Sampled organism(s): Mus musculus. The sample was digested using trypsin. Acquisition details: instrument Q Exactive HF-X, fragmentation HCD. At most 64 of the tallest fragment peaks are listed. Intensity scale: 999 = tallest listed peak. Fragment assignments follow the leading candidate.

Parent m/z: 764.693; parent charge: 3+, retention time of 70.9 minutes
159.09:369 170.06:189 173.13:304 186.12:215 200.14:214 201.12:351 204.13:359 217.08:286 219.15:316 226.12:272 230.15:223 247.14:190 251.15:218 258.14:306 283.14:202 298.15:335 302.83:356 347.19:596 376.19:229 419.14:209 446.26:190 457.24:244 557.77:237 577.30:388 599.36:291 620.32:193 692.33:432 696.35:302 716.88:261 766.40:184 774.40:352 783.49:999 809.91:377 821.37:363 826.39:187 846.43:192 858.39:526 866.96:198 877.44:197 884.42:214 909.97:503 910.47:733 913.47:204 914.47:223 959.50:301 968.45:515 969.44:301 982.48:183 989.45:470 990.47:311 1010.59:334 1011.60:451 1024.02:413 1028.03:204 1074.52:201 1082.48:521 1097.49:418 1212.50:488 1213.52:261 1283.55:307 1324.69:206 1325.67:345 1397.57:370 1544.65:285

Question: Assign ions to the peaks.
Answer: 347.19 y3, 446.26 y4, 577.30 y5, 692.33 y6, 821.37 y7, 1097.49 y9, 1212.50 y10, 1283.55 y11, 1397.57 y12, 1544.65 y13, 989.45 y17++, 1082.48 y18++, 620.32 b5, 858.39 b14++, 258.14 y2-H2O, 298.15 b2-NH3, 159.09 Imm-W

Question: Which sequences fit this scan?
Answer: KWGFTKFNADEFEDMVAEK
How sure: 99%

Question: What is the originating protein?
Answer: Large ribosomal subunit protein uL16 (Rpl10, Q6ZWV3), residues 170 to 188.

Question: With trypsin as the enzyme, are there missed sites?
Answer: Missed sites: 2, after K1 and K6.

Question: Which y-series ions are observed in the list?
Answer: y3, y4, y5, y6, y7, y9, y10, y11, y12, y13, y17 and y18.

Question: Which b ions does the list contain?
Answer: b5 and b14.